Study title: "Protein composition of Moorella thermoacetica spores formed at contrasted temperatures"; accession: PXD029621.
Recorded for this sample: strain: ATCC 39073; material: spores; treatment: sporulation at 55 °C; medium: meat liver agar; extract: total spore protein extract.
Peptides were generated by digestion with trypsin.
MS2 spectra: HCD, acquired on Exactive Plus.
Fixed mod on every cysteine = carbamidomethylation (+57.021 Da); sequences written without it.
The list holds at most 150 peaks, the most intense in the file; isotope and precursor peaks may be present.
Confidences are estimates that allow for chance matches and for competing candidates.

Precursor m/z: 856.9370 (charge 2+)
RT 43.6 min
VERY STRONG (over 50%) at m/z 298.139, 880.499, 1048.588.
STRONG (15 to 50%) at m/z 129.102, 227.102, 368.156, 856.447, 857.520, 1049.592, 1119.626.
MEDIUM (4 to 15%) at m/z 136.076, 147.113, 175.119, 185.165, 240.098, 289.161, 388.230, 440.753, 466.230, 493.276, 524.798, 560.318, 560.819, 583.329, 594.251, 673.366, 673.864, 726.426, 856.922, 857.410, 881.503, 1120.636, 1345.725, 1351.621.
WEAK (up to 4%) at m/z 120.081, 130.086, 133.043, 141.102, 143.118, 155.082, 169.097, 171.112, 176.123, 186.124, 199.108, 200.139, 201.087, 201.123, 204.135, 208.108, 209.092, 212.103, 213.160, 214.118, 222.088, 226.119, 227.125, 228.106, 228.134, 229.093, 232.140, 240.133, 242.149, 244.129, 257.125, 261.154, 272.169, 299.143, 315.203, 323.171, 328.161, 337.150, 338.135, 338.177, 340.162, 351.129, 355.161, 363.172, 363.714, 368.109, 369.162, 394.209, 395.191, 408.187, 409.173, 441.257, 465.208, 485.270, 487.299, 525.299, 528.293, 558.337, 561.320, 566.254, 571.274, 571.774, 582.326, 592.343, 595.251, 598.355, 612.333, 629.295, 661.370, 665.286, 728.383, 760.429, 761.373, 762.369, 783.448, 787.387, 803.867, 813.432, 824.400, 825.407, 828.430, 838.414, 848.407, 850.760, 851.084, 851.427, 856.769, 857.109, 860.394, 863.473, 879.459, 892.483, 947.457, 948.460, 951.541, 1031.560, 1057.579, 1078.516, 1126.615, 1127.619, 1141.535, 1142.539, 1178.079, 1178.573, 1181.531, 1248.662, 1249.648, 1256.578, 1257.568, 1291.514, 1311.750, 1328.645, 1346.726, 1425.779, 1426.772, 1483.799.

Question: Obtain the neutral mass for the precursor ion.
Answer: Result 1711.859 Da; calc: (m/z − 1.00728) × 2.

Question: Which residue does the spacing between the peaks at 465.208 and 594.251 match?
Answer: The match is glutamate (E): gap 129.043, residue mass 129.043.

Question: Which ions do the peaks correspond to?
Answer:
- 141.102: internal-AP-CO
- 143.118: internal-AV-CO
- 155.082: internal-PG
- 169.097: internal-AP
- 171.112: internal-AV
- 175.119: y1
- 176.123: y1+i
- 199.108: internal-PE-CO
- 201.087: internal-EA
- 209.092: internal-PE-H2O
- 212.103: a2
- 214.118: internal-VGG
- 222.088: b2-H2O
- 226.119: internal-QP
- 227.102: internal-PE
- 228.106: internal-PE+i
- 232.140: y2
- 240.098: b2
- 240.133: internal-APA
- 242.149: internal-AAV
- 257.125: internal-QQ
- 289.161: y3
- 298.139: internal-PEA
- 299.143: internal-PEA+i
- 323.171: internal-PAPG
- 337.150: internal-QPE-H2O
- 340.162: a3
- 351.129: b3-NH3
- 355.161: internal-QPE
- 368.156: b3
- 369.162: b3+i
- 388.230: y4
- 394.209: internal-PGPAA
- 395.191: internal-PEAP
- 440.753: y10^2
- 441.257: y10^2+i
- 465.208: b4
- 466.230: internal-PEAPA
- 487.299: y5
- 493.276: internal-PGPAAV
- 524.798: y12^2
- 525.299: y12^2+i
- 558.337: y6
- 560.318: y13^2
- 560.819: y13^2+i
- 561.320: y13^2+2i
- 566.254: a5
- 594.251: b5
- 595.251: b5+i
- 665.286: b6
- 673.366: y15^2
- 673.864: y15^2+i
- 726.426: y8
- 728.383: y16-H2O^2
- 783.448: y9
- 863.473: y10-NH3
- 880.499: y10
- 881.503: y10+i
- 951.541: y11
- 1031.560: y12-NH3
- 1048.588: y12
- 1049.592: y12+i
- 1119.626: y13
- 1120.636: y13+i
- 1248.662: y14
- 1345.725: y15
- 1346.726: y15+i

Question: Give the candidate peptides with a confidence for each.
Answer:
1. [Gln->pyro-Glu]-QQQPEAPAPGPAAVVGGR (prob. 99%)

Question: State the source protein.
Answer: Glycine--tRNA ligase alpha subunit (glyQ, Q2RKV6), residues 291 to 308; number of other genes with the same peptide: 1.

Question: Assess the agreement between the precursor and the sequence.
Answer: The calculated m/z comes out at 856.9394, for an error of -2.8 ppm.

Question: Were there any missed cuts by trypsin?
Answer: None were missed.

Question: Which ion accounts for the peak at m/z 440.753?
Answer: mz=440.753; ion=y10^2; description=the last 10 residues (PGPAAVVGGR), charge 2+